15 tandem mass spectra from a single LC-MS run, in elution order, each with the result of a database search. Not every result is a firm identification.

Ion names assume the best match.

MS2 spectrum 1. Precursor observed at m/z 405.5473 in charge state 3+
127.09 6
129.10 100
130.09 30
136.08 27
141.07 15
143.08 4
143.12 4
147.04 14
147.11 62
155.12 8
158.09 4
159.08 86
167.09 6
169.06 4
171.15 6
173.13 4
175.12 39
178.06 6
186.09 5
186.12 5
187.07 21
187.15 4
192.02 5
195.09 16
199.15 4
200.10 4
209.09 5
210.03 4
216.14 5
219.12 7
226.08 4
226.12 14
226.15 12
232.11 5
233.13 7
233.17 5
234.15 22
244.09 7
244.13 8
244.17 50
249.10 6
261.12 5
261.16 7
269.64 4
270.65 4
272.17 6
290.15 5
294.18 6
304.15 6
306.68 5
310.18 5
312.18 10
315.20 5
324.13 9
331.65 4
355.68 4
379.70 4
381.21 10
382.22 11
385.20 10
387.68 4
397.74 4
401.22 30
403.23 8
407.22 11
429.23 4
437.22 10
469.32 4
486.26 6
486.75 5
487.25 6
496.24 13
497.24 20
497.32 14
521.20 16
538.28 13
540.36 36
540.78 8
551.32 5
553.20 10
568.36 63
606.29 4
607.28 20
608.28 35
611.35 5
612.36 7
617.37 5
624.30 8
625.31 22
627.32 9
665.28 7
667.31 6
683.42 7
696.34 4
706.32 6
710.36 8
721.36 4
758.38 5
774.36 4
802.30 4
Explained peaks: none made
Call: no confident match

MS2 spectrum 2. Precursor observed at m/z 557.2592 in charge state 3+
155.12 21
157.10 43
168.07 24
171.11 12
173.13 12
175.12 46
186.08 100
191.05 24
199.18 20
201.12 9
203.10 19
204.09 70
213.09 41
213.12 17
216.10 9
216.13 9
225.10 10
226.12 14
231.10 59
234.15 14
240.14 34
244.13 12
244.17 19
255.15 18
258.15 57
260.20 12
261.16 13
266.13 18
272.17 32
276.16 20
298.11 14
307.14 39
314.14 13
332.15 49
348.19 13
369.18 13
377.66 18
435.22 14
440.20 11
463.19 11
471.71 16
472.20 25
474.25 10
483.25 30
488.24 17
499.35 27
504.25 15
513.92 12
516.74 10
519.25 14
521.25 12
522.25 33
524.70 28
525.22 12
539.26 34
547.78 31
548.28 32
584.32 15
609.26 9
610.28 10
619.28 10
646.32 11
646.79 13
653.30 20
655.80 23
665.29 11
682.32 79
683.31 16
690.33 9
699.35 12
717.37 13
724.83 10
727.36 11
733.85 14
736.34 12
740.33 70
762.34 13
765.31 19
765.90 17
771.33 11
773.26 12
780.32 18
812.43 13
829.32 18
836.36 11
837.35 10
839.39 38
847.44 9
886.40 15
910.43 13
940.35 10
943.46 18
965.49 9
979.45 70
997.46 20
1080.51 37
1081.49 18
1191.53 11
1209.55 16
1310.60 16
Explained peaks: none made
Call: unknown

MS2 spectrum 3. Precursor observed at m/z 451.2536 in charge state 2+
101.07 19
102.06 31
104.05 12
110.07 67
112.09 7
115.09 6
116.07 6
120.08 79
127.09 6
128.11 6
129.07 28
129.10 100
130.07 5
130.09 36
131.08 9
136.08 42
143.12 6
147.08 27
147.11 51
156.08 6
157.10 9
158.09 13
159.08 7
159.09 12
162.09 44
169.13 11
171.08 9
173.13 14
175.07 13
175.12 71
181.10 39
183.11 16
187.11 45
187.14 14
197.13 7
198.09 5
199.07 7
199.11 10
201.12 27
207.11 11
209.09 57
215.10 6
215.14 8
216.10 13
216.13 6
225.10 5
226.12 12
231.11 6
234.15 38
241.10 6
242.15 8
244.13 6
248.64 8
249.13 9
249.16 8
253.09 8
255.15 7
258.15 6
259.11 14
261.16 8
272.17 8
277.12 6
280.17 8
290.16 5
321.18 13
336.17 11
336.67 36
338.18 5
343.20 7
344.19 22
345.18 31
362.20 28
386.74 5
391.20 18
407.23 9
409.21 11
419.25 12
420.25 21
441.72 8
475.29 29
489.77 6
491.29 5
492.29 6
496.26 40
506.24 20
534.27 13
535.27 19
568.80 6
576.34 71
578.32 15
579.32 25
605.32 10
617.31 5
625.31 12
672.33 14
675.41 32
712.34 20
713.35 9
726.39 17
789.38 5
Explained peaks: y1 at 147.11, y2 at 234.15, y3 at 362.20, y4 at 475.29, y5 at 576.34, y6 at 675.41, y7 2+ at 386.74, y1-H2O at 129.10, y1-NH3 at 130.09, y2-H2O at 216.13, y3-H2O at 344.19, y3-NH3 at 345.18, b2-H2O at 209.09, b4-H2O at 409.21, a1 at 102.06, a2 at 199.11, internal TIQ at 343.20, immonium Q at 101.07
Call: EPVTIQSK
Match probability: 99%
Alternatives: -

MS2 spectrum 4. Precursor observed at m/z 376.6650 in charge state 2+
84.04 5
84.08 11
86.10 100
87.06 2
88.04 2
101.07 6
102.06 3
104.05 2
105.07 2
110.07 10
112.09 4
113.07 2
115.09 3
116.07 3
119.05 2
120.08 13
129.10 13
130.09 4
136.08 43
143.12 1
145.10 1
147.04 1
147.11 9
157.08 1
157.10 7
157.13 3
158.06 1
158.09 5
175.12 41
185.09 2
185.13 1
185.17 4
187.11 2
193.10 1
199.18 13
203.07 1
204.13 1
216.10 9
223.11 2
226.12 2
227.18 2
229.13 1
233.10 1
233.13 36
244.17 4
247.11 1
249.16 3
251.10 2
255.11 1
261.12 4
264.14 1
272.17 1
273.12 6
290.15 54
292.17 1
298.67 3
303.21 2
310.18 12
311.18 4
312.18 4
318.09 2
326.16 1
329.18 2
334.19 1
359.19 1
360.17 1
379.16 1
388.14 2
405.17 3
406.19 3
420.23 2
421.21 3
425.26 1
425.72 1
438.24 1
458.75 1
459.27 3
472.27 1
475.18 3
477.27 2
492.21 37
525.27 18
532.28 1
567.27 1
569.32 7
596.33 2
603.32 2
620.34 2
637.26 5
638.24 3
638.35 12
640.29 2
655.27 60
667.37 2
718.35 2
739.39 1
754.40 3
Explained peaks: none made
Call: no peptide assigned

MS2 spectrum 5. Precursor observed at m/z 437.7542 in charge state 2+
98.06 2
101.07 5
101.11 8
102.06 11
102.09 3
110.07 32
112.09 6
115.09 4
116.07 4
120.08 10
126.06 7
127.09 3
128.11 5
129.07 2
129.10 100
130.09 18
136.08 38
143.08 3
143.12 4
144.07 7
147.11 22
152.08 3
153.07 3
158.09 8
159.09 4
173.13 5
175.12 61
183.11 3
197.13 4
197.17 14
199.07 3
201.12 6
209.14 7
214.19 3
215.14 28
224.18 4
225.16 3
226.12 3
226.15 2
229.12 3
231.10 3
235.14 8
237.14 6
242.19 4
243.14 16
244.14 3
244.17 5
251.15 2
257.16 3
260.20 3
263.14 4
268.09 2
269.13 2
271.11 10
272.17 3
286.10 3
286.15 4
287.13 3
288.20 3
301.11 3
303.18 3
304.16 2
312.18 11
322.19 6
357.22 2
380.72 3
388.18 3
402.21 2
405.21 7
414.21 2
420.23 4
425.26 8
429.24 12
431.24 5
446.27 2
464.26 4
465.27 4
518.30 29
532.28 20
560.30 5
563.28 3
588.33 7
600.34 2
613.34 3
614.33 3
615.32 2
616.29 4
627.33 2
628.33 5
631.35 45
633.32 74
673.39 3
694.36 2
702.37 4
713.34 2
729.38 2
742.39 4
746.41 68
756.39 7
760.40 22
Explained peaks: y1 at 175.12, y2 at 304.16, y3 at 405.21, y4 at 518.30, y5 at 633.32, y6 at 746.41, b2 at 242.19, b3 at 357.22, y1-NH3 at 158.09, y2-H2O at 286.15, y2-NH3 at 287.13, y3-NH3 at 388.18, y5-H2O at 615.32, y5-NH3 at 616.29, y6-NH3 at 729.38, b2-H2O at 224.18, b2-NH3 at 225.16, a1 at 101.11, a2 at 214.19, precursor-NH3 2+ at 429.24, immonium E at 102.06, immonium R-NH3 at 112.09
Call: KLDLTER
Match probability: 95%
Alternatives: -

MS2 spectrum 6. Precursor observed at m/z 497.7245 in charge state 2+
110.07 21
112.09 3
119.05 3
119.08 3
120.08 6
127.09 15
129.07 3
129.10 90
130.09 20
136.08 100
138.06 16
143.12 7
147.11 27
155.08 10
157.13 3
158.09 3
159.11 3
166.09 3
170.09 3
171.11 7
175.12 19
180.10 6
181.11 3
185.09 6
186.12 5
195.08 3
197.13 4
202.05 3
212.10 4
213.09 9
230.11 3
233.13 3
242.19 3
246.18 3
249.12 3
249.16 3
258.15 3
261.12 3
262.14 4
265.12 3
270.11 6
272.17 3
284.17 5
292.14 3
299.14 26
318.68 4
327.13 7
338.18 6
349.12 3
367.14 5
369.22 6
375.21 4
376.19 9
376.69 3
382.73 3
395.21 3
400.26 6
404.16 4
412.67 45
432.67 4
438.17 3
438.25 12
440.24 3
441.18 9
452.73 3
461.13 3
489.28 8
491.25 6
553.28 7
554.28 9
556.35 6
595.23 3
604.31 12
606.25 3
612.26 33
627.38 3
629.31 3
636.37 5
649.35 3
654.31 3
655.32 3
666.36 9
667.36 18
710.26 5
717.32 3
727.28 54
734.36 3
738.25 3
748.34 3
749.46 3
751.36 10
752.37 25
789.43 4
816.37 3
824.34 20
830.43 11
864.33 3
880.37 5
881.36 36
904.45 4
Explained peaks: y1 at 175.12, y2 at 338.18, y4 at 612.26, y5 at 727.28, y6 at 824.34, y6 2+ at 412.67, y7 at 881.36, y7 2+ at 441.18, b2 at 171.11, y1-NH3 at 158.09, y4-NH3 at 595.23, y6-NH3 2+ at 404.16, y7-NH3 at 864.33, y7-NH3 2+ at 432.67, a2 at 143.12, internal GPD at 270.11, immonium R-NH3 at 112.09, immonium Y at 136.08
Call: LGPDNC(cam)YR
Match probability: 95%
Alternatives: -

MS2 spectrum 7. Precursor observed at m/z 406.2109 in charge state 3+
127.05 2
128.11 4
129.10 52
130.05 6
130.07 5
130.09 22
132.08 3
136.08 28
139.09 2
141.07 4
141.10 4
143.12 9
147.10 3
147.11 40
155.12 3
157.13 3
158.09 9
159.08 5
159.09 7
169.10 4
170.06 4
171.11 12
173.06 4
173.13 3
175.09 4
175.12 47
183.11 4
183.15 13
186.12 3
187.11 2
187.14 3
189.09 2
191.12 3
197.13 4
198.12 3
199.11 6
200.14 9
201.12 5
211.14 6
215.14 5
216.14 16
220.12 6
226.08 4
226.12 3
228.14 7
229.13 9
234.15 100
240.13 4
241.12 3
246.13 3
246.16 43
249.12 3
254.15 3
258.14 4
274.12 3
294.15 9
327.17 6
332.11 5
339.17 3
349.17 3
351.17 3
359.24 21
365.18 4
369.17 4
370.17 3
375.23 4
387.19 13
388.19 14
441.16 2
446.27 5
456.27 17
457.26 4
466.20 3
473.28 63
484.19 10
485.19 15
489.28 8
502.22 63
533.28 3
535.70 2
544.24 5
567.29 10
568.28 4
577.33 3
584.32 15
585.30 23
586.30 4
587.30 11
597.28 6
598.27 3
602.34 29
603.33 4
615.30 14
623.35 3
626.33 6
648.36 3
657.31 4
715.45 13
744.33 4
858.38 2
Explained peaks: none made
Call: none found

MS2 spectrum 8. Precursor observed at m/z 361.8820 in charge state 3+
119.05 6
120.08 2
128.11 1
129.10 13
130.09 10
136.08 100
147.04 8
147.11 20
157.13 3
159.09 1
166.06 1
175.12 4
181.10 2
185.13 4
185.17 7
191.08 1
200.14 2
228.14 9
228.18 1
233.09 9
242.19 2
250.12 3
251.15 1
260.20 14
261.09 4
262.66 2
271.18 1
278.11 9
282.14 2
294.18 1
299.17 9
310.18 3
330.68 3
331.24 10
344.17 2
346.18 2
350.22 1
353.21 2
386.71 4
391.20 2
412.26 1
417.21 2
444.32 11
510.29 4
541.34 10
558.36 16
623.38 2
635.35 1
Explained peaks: y1 at 147.11, y2 at 260.20, y5 at 635.35, y6 2+ at 386.71, y1-H2O at 129.10, y1-NH3 at 130.09, y2-H2O at 242.19, a2 at 185.17, immonium F at 120.08
Call: VIVHNFNLK
Match probability: 75%
Alternatives: -

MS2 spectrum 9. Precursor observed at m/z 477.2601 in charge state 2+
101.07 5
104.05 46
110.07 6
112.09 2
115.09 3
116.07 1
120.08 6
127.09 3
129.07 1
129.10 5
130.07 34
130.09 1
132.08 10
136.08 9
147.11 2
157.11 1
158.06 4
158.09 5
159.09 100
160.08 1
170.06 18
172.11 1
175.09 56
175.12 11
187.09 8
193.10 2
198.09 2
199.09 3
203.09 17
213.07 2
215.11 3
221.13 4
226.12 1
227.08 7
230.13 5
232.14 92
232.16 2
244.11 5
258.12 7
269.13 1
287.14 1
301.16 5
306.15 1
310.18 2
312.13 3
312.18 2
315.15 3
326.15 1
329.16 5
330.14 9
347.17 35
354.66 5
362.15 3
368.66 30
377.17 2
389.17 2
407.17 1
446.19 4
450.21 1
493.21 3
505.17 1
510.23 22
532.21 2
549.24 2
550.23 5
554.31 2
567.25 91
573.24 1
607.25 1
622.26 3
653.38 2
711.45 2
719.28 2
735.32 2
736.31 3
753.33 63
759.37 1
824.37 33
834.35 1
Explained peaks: none made
Call: no confident match

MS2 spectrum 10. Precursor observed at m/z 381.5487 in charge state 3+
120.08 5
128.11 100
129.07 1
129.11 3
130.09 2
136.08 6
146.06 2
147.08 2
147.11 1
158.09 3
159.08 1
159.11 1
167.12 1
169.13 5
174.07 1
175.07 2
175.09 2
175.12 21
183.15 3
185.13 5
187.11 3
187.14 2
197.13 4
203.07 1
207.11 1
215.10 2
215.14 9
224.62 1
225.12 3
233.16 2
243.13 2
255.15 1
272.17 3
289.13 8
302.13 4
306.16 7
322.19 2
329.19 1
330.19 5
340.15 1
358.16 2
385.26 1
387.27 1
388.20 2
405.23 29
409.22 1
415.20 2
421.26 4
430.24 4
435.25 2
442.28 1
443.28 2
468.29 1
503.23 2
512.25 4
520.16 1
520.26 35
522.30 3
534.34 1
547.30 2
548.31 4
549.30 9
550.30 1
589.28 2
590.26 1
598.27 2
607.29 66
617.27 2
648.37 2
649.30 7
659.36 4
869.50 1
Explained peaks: y1 at 175.12, y3 at 409.22, y4 at 522.30, y5 at 659.36, y5 2+ at 330.19, y7 at 869.50, y7 2+ at 435.25, b2 at 175.07, y1-NH3 at 158.09, a2 at 147.08, immonium R at 129.11, immonium Y at 136.08
Call: SSVPIHLYAR
Match probability: 80%
Alternatives: -

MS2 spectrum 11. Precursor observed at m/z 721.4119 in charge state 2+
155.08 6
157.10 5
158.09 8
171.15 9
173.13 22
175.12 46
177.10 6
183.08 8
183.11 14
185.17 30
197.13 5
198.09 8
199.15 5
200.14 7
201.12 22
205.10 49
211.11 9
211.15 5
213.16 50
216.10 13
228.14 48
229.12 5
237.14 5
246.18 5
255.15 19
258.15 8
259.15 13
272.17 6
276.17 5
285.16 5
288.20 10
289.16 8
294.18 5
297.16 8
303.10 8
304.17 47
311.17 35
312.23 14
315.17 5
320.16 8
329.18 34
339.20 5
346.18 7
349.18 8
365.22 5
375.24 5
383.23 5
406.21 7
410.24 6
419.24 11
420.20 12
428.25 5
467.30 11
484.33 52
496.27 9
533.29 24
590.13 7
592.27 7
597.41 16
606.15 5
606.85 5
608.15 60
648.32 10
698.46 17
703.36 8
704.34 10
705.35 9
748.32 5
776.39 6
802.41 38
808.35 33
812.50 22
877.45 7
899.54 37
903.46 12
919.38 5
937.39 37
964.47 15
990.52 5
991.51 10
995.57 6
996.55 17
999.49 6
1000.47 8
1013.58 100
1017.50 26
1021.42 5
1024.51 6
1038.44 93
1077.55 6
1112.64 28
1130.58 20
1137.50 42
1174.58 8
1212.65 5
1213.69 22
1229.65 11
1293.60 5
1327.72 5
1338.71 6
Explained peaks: y1 at 175.12, y3 at 349.18, y5 at 592.27, y6 at 705.35, y7 at 802.41, y8 at 903.46, y9 at 1017.50, y10 at 1130.58, y11 at 1229.65, b2 at 213.16, b3 at 312.23, y1-NH3 at 158.09, y9-H2O at 999.49, y9-NH3 at 1000.47, a2 at 185.17
Call: VLVLNTPIQDSSR
Match probability: 90%
Alternatives: -
Probable co-eluting peptide: LSYLSTALADSGSR, charge 2, m/z 720.87; its peaks: b2 at 201.12, y4 at 406.21, y8 at 776.39, y9 at 877.45, y10 at 964.47

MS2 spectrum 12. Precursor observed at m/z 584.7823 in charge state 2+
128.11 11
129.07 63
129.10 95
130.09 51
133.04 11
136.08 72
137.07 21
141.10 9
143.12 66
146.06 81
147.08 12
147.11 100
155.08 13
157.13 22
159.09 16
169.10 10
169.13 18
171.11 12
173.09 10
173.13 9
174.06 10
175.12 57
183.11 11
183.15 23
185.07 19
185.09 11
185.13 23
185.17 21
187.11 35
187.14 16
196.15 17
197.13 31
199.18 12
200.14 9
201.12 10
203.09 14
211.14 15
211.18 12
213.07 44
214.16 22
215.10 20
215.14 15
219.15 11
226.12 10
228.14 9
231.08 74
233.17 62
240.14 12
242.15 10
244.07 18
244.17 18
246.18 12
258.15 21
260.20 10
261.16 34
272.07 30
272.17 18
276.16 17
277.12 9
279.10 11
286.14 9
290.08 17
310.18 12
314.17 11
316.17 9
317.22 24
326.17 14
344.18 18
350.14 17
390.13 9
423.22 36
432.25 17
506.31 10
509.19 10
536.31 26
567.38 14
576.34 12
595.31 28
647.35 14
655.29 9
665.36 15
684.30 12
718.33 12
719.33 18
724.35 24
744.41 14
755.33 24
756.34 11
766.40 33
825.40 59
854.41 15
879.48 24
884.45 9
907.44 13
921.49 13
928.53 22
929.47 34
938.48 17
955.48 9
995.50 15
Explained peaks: y1 at 147.11, y2 at 276.16, y3 at 423.22, y4 at 536.31, y5 at 665.36, y6 at 766.40, y7 at 879.48, b2 at 290.08, y1-H2O at 129.10, y1-NH3 at 130.09, y2-H2O at 258.15, y5-H2O at 647.35, b2-H2O at 272.07, immonium C(cam) at 133.04
Call: EC(cam)LTEIFEK
Match probability: 98%
Alternatives: -

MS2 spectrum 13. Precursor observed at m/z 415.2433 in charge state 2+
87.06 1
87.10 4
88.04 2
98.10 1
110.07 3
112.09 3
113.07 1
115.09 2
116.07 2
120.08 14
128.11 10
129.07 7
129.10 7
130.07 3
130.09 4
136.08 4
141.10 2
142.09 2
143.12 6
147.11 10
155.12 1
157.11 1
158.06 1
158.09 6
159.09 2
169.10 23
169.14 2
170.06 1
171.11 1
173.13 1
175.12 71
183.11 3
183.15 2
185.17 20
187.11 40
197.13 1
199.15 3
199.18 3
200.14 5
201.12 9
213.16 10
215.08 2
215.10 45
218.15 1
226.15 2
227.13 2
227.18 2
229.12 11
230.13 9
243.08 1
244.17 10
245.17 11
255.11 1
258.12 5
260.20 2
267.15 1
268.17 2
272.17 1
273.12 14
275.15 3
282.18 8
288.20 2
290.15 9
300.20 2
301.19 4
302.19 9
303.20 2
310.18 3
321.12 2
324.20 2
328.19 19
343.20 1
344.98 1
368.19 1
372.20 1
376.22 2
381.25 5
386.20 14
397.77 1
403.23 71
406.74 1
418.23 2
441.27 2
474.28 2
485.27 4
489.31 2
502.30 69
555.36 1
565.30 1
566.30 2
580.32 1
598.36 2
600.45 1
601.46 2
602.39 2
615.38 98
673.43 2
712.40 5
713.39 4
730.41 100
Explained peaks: none made
Call: not identified

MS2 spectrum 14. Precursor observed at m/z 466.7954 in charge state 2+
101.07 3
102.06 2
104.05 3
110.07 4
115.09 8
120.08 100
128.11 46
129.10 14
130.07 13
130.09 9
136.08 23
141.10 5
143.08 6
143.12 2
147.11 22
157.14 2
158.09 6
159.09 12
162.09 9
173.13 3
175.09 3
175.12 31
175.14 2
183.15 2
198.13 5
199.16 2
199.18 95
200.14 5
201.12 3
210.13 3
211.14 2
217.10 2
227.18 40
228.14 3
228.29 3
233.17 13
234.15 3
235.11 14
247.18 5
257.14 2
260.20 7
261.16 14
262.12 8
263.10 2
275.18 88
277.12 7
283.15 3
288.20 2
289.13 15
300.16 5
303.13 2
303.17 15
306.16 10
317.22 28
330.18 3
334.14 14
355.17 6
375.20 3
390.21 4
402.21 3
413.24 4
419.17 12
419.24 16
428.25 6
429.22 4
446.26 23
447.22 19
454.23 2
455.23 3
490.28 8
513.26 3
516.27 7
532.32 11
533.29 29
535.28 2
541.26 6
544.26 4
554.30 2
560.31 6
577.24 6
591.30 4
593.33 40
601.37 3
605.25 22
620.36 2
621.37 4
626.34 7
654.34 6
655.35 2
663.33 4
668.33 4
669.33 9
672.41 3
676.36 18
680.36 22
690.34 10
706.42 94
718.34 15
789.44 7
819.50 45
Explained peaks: y1 at 147.11, y2 at 260.20, y3 at 317.22, y4 at 446.26, y5 at 593.33, y6 at 706.42, y7 at 819.50, b2 at 227.18, y1-H2O at 129.10, y1-NH3 at 130.09, y4-H2O at 428.25, a2 at 199.18, internal LF-CO at 233.17, internal LF at 261.16, internal FE at 277.12, internal EGI at 300.16, internal FEG at 334.14, internal LFE at 390.21, immonium E at 102.06, immonium F at 120.08
Call: ILLFEGIK
Match probability: 99%
Alternatives: -

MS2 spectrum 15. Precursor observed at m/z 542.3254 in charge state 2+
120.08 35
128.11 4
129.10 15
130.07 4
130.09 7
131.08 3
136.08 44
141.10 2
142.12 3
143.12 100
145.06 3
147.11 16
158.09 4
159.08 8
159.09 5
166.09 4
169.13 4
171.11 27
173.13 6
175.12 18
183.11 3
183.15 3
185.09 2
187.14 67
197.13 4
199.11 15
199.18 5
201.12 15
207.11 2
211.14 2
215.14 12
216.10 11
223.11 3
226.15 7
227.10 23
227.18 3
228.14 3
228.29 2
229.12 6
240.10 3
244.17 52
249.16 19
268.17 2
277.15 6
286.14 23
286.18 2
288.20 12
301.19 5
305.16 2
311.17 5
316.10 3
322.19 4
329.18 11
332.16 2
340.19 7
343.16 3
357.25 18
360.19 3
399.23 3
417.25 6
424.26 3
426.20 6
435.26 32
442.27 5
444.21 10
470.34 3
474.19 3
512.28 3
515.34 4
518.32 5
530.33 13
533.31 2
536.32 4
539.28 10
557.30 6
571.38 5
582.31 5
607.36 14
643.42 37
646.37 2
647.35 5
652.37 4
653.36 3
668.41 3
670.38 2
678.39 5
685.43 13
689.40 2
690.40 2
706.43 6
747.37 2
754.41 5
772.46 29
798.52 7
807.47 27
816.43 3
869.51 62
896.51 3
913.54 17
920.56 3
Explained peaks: y1 at 175.12, y2 at 288.20, y3 at 417.25, y4 at 530.33, y5 at 643.42, y6 at 772.46, y7 at 869.51, y7 2+ at 435.26, b2 at 215.14, y1-NH3 at 158.09, b2-H2O at 197.13, a2 at 187.14, internal IPE at 340.19, internal PELLE at 582.31
Call: TIPELLELR
Match probability: 99%
Alternatives: -

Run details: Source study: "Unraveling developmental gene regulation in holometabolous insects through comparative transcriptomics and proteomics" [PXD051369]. Taxonomy: Bombyx mori. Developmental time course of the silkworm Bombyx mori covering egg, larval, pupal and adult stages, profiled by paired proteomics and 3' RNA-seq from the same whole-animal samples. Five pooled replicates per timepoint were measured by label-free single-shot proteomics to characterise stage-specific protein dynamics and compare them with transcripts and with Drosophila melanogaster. Recorded for this sample: material: whole animal; time: pupa, day 3 post-pupation; stage: pupa. The peptides come from proteins digested with trypsin. Instrument = Orbitrap Exploris 480; fragmentation = HCD.